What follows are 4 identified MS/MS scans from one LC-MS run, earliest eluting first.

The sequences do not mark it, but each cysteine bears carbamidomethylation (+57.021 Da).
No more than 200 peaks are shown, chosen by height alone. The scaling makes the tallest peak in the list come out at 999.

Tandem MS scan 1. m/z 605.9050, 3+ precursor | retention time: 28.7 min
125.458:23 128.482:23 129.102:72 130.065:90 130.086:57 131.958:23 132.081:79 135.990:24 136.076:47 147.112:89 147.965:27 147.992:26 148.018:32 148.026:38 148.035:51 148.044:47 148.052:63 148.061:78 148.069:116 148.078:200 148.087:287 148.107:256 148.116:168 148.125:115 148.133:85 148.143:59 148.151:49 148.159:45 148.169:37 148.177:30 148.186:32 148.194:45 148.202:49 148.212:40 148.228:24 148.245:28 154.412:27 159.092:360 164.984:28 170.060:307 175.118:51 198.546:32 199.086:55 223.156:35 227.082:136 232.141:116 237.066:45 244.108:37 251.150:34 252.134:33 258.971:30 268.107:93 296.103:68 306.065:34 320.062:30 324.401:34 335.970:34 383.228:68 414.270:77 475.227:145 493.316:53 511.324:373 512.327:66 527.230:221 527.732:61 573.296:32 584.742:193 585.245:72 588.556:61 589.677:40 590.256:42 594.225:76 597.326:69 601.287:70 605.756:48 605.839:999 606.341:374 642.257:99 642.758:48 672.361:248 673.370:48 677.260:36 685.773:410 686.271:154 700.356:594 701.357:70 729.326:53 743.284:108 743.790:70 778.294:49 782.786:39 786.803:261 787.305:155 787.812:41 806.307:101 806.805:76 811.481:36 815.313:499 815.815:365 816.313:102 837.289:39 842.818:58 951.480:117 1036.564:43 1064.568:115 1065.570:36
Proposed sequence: WGSDSDDCFRDNEGR
Match confidence: confident
Runners-up: n/a
Theoretical neutral mass: 1814.6914 Da
Annotation:
ion	m/z
W immonium	159.092
y1+	175.118
y2+	232.141
b2+	244.108
y4+	475.227
y8++	527.230
y8++ 13C	527.732
y9++	584.742
y9++ 13C	585.245
y5+	590.256
y10++	642.257
y10++ 13C	642.758
y11-NH3++	677.260
y11++	685.773
y11++ 13C	686.271
y6-NH3+	729.326
y12++	743.284
y12++ 13C	743.790
y13-NH3++	778.294
y13++	786.803
y13++ 13C	787.305
y13++ 13C2	787.812
y14-H2O++	806.307
y14-H2O++ 13C	806.805
y14++	815.313
y14++ 13C	815.815
y14++ 13C2	816.313

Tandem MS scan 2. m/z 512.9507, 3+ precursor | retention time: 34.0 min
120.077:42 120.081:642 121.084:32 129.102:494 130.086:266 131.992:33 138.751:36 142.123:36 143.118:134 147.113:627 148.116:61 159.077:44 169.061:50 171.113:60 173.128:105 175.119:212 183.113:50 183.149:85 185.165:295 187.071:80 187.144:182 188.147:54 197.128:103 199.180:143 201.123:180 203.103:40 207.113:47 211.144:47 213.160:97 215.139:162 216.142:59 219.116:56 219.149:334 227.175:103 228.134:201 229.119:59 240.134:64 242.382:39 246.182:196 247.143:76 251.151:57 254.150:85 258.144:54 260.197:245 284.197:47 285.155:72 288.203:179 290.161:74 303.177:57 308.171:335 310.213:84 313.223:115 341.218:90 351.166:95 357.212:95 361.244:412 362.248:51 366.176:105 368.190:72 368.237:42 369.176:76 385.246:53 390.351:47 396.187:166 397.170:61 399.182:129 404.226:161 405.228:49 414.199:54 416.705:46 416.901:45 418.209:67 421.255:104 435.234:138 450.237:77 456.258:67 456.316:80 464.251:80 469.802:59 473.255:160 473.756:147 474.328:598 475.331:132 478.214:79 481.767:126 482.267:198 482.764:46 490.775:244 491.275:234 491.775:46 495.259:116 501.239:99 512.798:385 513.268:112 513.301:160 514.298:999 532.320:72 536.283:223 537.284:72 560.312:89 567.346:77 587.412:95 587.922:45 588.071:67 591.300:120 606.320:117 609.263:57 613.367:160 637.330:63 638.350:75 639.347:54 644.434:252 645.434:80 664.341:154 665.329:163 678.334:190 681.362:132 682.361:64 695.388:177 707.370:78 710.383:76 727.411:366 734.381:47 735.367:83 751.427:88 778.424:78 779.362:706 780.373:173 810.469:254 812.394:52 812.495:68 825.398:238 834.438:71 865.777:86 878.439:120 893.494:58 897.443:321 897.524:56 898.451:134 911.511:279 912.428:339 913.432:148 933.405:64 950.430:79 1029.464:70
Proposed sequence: AVHIDENNGLITIK
Match confidence: confident
Runners-up: n/a
Theoretical neutral mass: 1535.8308 Da
Annotation:
ion	m/z
y1-H2O+	129.102
y1-NH3+	130.086
a2+	143.118
y1+	147.113
y1+ 13C	148.116
b2+	171.113
y2+	260.197
GLI internal	284.197
NGL internal	285.155
b3-H2O+	290.161
b3+	308.171
y3+	361.244
y3+ 13C	362.248
HID internal	366.176
GLIT internal	385.246
b4+	421.255
y4-H2O+	456.316
y4+	474.328
y4+ 13C	475.331
b5+	536.283
b5+ 13C	537.284
y5+	587.412
a6+	637.330
y6+	644.434
y6+ 13C	645.434
b6+	665.329
b7+	779.362
b7+ 13C	780.373
b9-NH3+	933.405
b9+	950.430

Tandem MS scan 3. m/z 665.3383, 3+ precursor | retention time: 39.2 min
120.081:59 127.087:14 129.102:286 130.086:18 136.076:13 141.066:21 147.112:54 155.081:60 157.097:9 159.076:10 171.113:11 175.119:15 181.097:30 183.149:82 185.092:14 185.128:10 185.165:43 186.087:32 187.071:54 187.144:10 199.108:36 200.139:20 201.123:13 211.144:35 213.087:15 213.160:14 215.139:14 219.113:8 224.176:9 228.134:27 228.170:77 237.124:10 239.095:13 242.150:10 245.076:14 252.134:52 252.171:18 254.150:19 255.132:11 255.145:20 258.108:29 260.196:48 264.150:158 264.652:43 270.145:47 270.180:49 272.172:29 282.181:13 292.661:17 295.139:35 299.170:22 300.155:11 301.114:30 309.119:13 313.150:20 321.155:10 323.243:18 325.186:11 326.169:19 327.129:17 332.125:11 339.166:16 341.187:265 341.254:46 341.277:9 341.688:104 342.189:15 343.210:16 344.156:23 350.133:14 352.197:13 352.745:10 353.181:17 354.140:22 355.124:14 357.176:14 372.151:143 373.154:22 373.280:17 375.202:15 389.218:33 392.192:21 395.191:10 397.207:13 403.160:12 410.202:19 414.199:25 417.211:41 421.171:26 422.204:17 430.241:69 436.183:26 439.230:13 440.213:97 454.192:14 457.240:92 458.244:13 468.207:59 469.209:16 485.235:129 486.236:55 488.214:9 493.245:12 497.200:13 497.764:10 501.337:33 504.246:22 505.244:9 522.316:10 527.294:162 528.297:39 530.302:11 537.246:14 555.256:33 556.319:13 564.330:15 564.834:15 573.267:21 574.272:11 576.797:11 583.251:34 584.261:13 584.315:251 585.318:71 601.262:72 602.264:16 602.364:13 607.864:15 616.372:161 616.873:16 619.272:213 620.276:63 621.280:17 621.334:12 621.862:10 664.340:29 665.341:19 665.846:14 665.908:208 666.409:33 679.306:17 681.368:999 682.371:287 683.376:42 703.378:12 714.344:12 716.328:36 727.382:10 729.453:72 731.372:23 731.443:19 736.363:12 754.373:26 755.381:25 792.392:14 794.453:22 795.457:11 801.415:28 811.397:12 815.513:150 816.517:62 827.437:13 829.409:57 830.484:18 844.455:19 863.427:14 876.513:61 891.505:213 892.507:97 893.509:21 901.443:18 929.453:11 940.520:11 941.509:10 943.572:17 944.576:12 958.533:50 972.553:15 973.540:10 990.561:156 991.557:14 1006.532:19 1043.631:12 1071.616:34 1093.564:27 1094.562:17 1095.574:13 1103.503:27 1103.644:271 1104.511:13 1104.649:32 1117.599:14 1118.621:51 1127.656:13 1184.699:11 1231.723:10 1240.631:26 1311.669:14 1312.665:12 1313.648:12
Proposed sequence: ADANIPTAFSDPLPGPSAPR
Match confidence: confident
Runners-up: n/a
Theoretical neutral mass: 1992.9905 Da
Annotation:
ion	m/z
F immonium	120.081
PG-CO internal	127.087
PG internal	155.081
PS-CO internal	157.097
a2+	159.076
PT-CO internal	171.113
y1+	175.119
PT-H2O internal	181.097
IP-CO internal	183.149
PS internal	185.092
AN internal	186.087
b2+	187.071
PT internal	199.108
NI-CO internal	200.139
IP internal	211.144
DP internal	213.087
AF internal	219.113
NI internal	228.134
PGP internal	252.134
y2-NH3+	255.145
b3+	258.108
y5++	264.150
y5++ 13C	264.652
PTA internal	270.145
y2+	272.172
y6++	292.661
ANI internal	299.170
DAN internal	301.114
GPSA internal	313.150
NIP internal	325.186
DPL internal	326.169
FSD-H2O internal	332.125
PGPS internal	339.166
y7++	341.187
y7++ 13C	341.688
y7++ 13C2	342.189
y3+	343.210
a4+	344.156
FSD internal	350.133
PSAP internal	353.181
b4-H2O+	354.140
b4-NH3+	355.124
b4+	372.151
b4+ 13C	373.154
y8-NH3++	389.218
PGPSA internal	410.202
DANI internal	414.199
PTAF internal	417.211
AFSD internal	421.171
y4+	430.241
a5+	457.240
a5+ 13C	458.244
b5-NH3+	468.207
b5-NH3+ 13C	469.209
b5+	485.235
b5+ 13C	486.236
PTAFS internal	504.246
y5+	527.294
y5+ 13C	528.297
y6+	584.315
y6+ 13C	585.318
PTAFSD internal	619.272
PTAFSD internal 13C	620.276
PTAFSD internal 13C2	621.280
prec+++	665.341
y7+	681.368
y7+ 13C	682.371
y7+ 13C2	683.376
b8-H2O+	736.363
b8+	754.373
b8+ 13C	755.381
y8+	794.453
y8+ 13C	795.457
y9+	891.505
y9+ 13C	892.507
y9+ 13C2	893.509
b9+	901.443
y10+	1006.532
y11+	1093.564
y11+ 13C	1094.562
y11+ 13C2	1095.574
b11+	1103.503
b11+ 13C	1104.511
y12+	1240.631
y13+	1311.669
y13+ 13C	1312.665
b13+	1313.648

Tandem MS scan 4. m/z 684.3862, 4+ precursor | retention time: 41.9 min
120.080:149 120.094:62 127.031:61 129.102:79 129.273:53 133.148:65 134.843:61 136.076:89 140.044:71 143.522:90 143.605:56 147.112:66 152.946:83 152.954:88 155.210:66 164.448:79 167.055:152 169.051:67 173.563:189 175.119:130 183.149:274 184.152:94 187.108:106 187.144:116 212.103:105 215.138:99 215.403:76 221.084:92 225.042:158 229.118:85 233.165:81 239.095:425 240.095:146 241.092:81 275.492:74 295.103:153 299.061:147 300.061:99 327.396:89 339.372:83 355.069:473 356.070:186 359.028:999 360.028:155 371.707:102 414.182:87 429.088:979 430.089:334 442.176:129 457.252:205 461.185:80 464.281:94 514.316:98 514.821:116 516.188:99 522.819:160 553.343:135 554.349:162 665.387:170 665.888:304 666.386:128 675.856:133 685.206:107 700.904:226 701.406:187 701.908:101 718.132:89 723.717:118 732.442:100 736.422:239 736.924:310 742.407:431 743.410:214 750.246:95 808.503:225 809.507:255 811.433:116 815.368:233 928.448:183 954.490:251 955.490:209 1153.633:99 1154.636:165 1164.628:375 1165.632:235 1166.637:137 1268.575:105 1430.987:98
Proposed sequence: HRAPVIGITVLDGAAVPLPDPLEVER
Match confidence: probable
Runners-up: n/a
Theoretical neutral mass: 2733.5177 Da
Annotation:
ion	m/z
y1+	175.119
y6++	371.707
b9-H2O++	464.281
b10++	522.819
b13++	665.387
b14++	700.904
b14++ 13C	701.406
b14++ 13C2	701.908
b15++	736.422
b15++ 13C	736.924
y6+	742.407
y6+ 13C	743.410
y8+	954.490
y8+ 13C	955.490
y10+	1164.628
y10+ 13C	1165.632
y10+ 13C2	1166.637

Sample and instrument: Proteolytic enzyme: trypsin. Tandem mass spectra were obtained on Orbitrap Fusion.